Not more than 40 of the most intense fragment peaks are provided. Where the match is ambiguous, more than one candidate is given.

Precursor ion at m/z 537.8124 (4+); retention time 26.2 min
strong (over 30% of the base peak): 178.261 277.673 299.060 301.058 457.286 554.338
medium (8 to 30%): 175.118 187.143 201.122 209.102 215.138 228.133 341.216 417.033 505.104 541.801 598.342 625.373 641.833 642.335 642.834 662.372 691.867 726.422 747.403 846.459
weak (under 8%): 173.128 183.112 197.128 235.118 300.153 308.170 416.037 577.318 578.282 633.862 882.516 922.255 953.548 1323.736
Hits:
1. AHVTKPVVSYIAGVTAPPGKR - 99%
Modifications: none
Molecular formula: C98H162N28O26
Monoisotopic mass: 2147.2215 Da
Precursor error: -0.5 ppm
Cleavages seen: 11 of 20
Observed mass: 2147.220 Da
Assigned peaks:
175.118,y1
457.286,y4
554.338,y5
277.673,y5(2+)
625.373,y6
726.422,y7
882.516,y9
953.548,y10
209.102,b2
308.170,b3
541.801,b10(2+)
598.342,b11(2+)
633.862,b12(2+)
1323.736,b13
662.372,b13(2+)
173.128,int. VT-CO
183.112,int. VT-H2O
197.128,int. PV
201.122,int. VT
228.133,int. AGV
341.216,int. IAGV

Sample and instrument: The sample was digested using trypsin. Precursors were fragmented using HCD; instrument: Orbitrap Fusion Lumos.